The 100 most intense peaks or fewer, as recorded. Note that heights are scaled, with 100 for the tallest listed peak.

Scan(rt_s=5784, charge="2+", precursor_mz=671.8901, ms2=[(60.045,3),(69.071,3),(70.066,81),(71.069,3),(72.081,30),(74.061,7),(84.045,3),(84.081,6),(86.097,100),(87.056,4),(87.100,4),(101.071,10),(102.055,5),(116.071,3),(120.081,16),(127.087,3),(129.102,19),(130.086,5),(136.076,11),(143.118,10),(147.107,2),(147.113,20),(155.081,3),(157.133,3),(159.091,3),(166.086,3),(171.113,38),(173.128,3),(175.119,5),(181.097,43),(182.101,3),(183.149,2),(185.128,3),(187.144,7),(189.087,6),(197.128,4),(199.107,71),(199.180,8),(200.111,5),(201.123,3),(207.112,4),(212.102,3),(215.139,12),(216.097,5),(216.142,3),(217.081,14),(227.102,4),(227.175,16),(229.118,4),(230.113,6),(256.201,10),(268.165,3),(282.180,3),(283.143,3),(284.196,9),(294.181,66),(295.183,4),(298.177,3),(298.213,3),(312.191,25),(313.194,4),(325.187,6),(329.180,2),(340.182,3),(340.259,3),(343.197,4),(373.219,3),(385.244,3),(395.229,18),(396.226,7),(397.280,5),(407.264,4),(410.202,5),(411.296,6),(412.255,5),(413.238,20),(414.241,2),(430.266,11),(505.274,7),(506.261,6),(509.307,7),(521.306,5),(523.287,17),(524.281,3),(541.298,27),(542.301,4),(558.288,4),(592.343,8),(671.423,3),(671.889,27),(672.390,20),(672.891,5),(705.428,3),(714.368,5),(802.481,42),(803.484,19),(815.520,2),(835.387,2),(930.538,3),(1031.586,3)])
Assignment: PTITQPIANIFK [99%]
Intensity explained: 78% | Bond coverage: 10 of 11 | From protein: protein-ribulosamine 3-kinase (CNAG_02542, J9VPD5) | Protein's organism: Cryptococcus neoformans | Precursor neutral mass: 1341.766 Da
Ion assignments: imm L/I = 86.097, imm P = 70.066, b2 = 199.107, y2 = 294.181, b2-H2O = 181.097, y7 = 802.481, a2 = 171.113, p 2+ = 671.889, b5 = 541.298, b3 = 312.191, p 2+ isotope = 672.390, b4 = 413.238, y1 = 147.113, y1-H2O = 129.102, y7 isotope = 803.484, b4-H2O = 395.229, b5-H2O = 523.287, imm F = 120.081, int. TI = 215.139, imm Q = 101.071, a3 = 284.196, y5 = 592.343, int. TI-CO = 187.144, int. PIAN = 396.226, int. PIANI = 509.307, imm T = 74.061, int. TQ = 230.113, int. ITQ-H2O = 325.187, imm K-NH3 = 84.081, p 2+ 2nd isotope = 672.891, int. IANI = 412.255, y1-NH3 = 130.086, y4 = 521.306, b2 isotope = 200.111, y2 isotope = 295.183, b5 isotope = 542.301, imm L/I isotope = 87.100, y3 = 407.264, int. ITQ = 343.197, int. TI-H2O = 197.128, imm N = 87.056, b3 isotope = 313.194, y9 = 1031.586, int. PIA = 282.180, int. TQ-H2O = 212.102, int. TI isotope = 216.142, imm Q-NH3 = 84.045, a4 = 385.244, y8 = 930.538, int. IA-CO = 157.133, y6 = 705.428, int. IA = 185.128, b2-H2O isotope = 182.101, imm P isotope = 71.069, b4 isotope = 414.241
Looks chimeric with: LLIAVGEEFPTR, 2+, precursor 672.88. Ions: y1 = 175.119, b2 = 227.175, b3 = 340.259, y3 = 373.219, b4 = 411.296, y7 = 835.387

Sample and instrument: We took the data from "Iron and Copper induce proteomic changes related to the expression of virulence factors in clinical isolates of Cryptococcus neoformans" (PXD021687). Species of origin: Cryptococcus neoformans VNI. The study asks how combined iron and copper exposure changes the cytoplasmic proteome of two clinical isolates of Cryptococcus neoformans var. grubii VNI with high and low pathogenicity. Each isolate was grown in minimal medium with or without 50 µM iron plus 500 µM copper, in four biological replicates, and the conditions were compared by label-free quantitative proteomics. Conditions of this sample: strain: clinical isolate 2807 (VNI); material: cytoplasmic protein extract of yeast cells; medium: minimal medium. The proteins had been digested by trypsin. Instrument: Q Exactive HF.